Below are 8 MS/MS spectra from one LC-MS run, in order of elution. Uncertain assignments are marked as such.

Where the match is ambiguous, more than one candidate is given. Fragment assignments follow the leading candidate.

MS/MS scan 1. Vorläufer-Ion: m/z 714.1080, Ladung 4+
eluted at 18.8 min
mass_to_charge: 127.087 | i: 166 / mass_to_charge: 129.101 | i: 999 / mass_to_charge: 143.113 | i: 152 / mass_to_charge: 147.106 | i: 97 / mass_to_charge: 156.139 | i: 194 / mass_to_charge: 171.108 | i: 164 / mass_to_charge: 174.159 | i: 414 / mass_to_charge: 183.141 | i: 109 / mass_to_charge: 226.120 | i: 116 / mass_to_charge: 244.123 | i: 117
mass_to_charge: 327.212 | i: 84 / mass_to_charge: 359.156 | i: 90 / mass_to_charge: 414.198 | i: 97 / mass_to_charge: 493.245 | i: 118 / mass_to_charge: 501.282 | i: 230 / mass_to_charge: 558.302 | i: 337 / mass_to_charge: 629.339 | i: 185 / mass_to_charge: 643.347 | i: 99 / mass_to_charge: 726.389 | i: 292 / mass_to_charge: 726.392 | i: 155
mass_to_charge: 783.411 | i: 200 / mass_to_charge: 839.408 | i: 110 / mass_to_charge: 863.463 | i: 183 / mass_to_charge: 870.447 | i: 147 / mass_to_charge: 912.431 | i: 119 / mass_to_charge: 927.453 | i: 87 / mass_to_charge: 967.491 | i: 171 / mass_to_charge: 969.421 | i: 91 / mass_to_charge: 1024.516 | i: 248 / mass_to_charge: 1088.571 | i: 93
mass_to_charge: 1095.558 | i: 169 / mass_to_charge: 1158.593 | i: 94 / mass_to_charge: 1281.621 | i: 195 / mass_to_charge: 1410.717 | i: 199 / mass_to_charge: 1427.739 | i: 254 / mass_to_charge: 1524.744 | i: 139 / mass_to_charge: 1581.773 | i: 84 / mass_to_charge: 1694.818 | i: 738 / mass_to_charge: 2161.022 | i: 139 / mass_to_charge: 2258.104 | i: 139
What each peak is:
226.120	internal GPA
414.198	internal P[Oxidation]GDK
493.245	internal PP[Oxidation]GPAG
501.282	y5
558.302	y6
629.339	y7
726.389	y8
783.411	y9
839.408	y19-NH3++
863.463	b10
870.447	y10
967.491	y11
1024.516	y12
1088.571	b13
1095.558	y13
1281.621	y15
1524.744	y17
1581.773	y18
1694.818	y19
2161.022	y25
2258.104	y26
Top candidate: GLTGPIGPP[Oxidation]GPAGAP[Oxidation]GDKGEAGPSGPAGPTGAR, 0.60

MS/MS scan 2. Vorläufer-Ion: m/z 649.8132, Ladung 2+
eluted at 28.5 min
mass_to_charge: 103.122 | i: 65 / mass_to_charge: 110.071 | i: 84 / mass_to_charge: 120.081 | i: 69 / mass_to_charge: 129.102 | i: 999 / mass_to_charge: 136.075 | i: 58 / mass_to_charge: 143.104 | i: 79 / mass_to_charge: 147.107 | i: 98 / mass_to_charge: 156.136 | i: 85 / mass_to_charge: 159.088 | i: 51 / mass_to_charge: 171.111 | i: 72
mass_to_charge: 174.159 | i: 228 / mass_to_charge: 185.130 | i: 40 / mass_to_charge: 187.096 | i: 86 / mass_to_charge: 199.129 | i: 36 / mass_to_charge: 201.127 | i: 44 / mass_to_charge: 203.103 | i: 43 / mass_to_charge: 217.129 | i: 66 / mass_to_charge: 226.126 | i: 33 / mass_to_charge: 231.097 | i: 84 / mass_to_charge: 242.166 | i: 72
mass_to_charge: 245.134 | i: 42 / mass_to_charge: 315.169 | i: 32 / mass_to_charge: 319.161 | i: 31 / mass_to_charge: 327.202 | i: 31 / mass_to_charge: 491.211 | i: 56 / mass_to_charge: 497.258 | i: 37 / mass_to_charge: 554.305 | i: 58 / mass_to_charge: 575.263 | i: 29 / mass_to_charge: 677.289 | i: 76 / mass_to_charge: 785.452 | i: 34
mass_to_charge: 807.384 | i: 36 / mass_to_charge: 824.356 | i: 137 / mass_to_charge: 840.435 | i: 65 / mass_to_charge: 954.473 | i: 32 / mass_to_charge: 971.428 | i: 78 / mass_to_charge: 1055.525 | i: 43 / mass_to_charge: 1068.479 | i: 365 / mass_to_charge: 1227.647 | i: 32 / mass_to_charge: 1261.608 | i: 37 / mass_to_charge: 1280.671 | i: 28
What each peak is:
120.081	imm(F)
129.102	y1-H2O
319.161	y3
327.202	b3
491.211	y5
677.289	y6
824.356	y7
971.428	y8
1068.479	y9
Top candidate: TKPFFWGDGDK as its M+1 isotope, 0.99
Explained intensity: 50%

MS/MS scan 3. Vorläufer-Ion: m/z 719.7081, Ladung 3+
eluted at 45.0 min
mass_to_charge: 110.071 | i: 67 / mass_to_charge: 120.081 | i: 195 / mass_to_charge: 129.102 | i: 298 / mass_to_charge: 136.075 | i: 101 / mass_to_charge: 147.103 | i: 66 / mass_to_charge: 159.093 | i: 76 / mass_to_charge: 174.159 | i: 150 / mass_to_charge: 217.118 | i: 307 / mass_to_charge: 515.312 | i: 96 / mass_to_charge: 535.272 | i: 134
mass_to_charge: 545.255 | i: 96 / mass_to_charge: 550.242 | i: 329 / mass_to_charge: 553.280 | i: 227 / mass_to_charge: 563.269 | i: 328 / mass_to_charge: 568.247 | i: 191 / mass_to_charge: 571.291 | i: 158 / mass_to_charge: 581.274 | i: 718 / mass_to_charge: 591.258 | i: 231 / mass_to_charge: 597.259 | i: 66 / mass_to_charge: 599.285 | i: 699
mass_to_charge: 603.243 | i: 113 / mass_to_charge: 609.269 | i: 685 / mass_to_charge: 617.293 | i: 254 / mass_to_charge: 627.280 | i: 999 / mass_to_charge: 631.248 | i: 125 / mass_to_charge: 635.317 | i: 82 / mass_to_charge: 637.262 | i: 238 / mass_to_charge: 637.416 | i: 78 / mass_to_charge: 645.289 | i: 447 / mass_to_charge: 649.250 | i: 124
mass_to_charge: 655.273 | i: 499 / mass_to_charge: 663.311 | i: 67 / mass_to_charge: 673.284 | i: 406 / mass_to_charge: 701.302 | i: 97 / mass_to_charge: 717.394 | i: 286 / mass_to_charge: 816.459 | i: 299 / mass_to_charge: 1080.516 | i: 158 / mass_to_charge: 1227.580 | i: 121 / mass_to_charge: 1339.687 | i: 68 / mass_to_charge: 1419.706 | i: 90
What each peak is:
110.071	imm(H)
120.081	imm(F)
129.102	a2
717.394	y6
816.459	y7
1080.516	b11
1227.580	b12
Top candidate: VGNTQHLGSGEFIVSDLNLR as its M+1 isotope, 0.60

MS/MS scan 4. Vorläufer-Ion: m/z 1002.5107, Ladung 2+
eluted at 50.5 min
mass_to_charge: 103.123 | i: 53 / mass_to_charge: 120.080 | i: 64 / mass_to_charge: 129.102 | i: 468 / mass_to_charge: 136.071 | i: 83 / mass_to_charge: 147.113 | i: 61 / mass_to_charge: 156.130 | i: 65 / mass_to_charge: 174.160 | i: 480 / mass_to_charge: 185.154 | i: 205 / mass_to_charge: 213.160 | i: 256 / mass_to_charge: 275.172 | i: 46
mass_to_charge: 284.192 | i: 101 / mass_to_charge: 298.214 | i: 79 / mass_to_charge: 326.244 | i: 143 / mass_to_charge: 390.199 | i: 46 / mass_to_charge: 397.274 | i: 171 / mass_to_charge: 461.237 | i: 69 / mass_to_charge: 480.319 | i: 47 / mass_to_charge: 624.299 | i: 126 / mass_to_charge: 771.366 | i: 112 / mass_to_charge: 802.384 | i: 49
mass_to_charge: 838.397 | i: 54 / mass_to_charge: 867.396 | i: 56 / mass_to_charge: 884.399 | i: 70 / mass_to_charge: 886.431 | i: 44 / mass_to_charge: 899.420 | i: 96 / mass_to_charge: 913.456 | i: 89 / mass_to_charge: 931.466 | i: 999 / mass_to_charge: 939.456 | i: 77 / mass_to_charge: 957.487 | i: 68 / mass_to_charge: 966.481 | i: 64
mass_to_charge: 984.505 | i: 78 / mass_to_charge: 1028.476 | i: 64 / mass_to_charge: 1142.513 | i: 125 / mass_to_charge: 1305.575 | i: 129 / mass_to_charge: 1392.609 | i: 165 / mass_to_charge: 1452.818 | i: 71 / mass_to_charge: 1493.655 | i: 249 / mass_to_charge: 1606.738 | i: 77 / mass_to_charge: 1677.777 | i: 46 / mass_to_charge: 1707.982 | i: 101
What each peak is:
120.080	imm(F)
129.102	y1-H2O
147.113	y1
213.160	b2
275.172	y3
298.214	internal LIA
326.244	b3
390.199	y4
461.237	y5
624.299	y6
771.366	y7
899.420	y8
1028.476	y9
1142.513	y10
1305.575	y11
1392.609	y12
1493.655	y13
1606.738	y14
1677.777	y15
Top candidate: VLIALTSYNEQFYADGAK as its M+1 isotope, 0.99
Explained intensity: 44%

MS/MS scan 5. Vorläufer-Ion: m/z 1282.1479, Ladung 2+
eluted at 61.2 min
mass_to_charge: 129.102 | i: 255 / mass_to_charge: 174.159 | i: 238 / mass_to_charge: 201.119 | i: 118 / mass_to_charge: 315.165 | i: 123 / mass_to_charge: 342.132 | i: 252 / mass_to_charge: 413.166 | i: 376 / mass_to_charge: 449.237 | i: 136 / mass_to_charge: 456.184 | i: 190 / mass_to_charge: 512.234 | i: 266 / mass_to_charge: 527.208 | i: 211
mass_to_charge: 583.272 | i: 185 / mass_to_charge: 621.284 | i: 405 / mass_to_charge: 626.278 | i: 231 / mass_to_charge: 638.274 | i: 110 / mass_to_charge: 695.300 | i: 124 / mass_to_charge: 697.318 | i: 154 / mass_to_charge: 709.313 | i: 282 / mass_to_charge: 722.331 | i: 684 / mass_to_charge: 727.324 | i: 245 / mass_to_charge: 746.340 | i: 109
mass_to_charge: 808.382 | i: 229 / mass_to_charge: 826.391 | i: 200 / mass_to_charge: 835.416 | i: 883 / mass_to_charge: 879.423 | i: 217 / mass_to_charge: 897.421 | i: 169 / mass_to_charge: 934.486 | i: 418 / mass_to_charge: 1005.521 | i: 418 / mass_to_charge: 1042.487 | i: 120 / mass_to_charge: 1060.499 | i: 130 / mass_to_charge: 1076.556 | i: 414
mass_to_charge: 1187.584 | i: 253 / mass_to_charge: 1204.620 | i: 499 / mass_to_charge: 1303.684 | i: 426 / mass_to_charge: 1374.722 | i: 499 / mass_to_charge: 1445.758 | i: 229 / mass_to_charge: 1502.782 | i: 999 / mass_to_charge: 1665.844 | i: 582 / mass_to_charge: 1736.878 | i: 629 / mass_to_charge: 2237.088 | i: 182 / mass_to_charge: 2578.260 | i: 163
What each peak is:
129.102	y1-H2O
315.165	b3
342.132	internal PDE
413.166	internal PDEA
449.237	y4
512.234	internal PDEAV
583.272	internal PDEAVA
621.284	y6
638.274	b6-H2O
709.313	b7-H2O
722.331	y7
727.324	b7
808.382	b8-H2O
826.391	b8
835.416	y8
879.423	b9-H2O
934.486	y9
1005.521	y10
1042.487	b10-H2O
1060.499	b10
1076.556	y11
1187.584	y12-NH3
1204.620	y12
1303.684	y13
1374.722	y14
1445.758	y15
1502.782	y16
1665.844	y17
1736.878	y18
Top candidate: SINPDEAVAYGAAVQAAVLTGDQSSK as its M+1 isotope, 0.90
Explained intensity: 85%

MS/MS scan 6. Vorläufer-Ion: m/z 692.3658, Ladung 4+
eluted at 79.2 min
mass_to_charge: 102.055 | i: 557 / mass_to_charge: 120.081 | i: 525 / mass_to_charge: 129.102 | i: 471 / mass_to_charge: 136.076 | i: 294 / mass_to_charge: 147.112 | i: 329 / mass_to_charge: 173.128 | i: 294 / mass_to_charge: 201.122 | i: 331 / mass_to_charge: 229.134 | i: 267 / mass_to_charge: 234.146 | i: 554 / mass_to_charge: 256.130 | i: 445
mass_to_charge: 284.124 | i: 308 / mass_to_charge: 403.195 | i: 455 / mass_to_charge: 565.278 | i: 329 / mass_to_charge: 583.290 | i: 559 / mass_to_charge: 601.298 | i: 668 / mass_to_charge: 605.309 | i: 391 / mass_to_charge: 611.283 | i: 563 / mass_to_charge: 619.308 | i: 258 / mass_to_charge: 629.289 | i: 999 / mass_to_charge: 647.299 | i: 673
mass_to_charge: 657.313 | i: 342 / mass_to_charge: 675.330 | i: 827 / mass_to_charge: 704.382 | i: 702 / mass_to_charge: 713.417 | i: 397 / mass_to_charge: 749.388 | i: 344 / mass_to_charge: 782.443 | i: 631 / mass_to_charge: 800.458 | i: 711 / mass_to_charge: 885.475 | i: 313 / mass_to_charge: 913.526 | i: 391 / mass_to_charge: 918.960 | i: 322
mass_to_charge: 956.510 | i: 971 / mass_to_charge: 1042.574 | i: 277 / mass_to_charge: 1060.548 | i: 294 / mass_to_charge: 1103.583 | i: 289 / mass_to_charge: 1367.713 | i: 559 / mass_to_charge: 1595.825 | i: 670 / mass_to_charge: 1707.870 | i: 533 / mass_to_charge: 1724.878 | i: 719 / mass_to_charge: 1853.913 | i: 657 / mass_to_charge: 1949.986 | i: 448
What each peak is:
102.055	imm(E)
129.102	y1-H2O
147.112	y1
173.128	internal LS-CO
201.122	internal LS
234.146	y2
605.309	y5
704.382	y6
713.417	b6
782.443	b7-H2O
800.458	b7
913.526	b8
1042.574	b9
1060.548	y9
1367.713	y12
1595.825	y14
1724.878	y15
1853.913	y16
1949.986	b17
Top candidate: KLQETLSLEEVEGHLNEIVEEISK, 0.99
Error: +0.2 ppm
Explained intensity: 48%

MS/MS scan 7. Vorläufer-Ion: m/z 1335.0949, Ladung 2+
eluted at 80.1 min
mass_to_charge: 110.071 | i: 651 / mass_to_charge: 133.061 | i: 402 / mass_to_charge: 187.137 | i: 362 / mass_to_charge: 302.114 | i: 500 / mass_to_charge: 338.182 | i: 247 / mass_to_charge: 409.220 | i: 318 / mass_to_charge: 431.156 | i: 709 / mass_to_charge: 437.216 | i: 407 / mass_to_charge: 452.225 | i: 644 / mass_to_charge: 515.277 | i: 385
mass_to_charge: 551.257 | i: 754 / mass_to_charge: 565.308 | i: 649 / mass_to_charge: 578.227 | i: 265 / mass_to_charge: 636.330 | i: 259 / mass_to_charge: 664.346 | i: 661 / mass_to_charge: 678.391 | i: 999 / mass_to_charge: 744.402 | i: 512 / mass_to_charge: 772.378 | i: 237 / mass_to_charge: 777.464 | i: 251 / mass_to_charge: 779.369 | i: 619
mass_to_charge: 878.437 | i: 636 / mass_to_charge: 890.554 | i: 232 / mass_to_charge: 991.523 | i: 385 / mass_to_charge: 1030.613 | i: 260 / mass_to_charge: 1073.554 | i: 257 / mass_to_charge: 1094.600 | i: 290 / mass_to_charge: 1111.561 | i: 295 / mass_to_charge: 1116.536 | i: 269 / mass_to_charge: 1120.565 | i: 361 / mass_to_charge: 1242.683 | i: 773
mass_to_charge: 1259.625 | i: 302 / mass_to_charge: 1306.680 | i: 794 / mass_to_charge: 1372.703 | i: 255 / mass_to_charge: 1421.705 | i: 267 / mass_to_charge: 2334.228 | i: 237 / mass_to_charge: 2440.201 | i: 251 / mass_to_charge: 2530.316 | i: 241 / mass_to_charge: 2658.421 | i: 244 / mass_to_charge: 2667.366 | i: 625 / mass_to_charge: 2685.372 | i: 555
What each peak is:
302.114	b2
338.182	y2
431.156	b3
452.225	y3
565.308	y4
578.227	b4
678.391	y5
777.464	y6
1094.600	y9
1242.683	y11-CH4SO
1306.680	y11
1421.705	y12
Top candidate: DWEFYTGESMDPDAM[Oxidation]VVLLNYR as its M+2 isotope, 0.99
Explained intensity: 37%

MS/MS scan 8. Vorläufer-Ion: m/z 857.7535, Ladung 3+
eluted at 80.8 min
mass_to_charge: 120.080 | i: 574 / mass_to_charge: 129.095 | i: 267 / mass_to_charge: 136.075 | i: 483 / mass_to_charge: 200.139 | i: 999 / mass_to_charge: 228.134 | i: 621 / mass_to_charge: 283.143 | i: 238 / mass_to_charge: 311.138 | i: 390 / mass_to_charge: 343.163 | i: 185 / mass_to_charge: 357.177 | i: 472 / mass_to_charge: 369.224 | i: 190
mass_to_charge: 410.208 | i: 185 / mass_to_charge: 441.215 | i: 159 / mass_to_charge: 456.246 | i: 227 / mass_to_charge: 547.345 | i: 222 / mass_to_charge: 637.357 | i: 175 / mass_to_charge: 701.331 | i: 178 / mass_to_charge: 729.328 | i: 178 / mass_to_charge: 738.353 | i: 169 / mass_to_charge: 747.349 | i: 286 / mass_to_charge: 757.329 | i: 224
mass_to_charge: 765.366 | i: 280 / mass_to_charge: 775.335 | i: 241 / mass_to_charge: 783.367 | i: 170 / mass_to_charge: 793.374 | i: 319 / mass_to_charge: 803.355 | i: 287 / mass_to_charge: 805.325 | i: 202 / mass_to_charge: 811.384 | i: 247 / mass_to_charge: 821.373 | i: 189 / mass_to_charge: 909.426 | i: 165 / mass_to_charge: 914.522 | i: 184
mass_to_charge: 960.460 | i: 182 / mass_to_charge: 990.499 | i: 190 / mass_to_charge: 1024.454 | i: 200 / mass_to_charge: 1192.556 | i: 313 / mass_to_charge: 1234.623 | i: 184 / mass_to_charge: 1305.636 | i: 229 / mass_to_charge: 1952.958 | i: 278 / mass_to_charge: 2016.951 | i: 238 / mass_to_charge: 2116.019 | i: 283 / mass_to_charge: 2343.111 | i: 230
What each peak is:
120.080	imm(F)
136.075	imm(Y)
200.139	a2
228.134	b2
357.177	b3
441.215	y3
456.246	b4
729.328	y6-NH3
909.426	y7
990.499	b9
1024.454	y8
1234.623	b11
1952.958	y17-CH4SO
2016.951	y17
2116.019	y18
Top candidate: NIEVVAINDPFITVDYAAYM[Oxidation]FK with a sodium ion in place of a proton (+21.982 Da); the site is not settled, 0.40

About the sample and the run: Enzymatic digestion was performed using trypsin.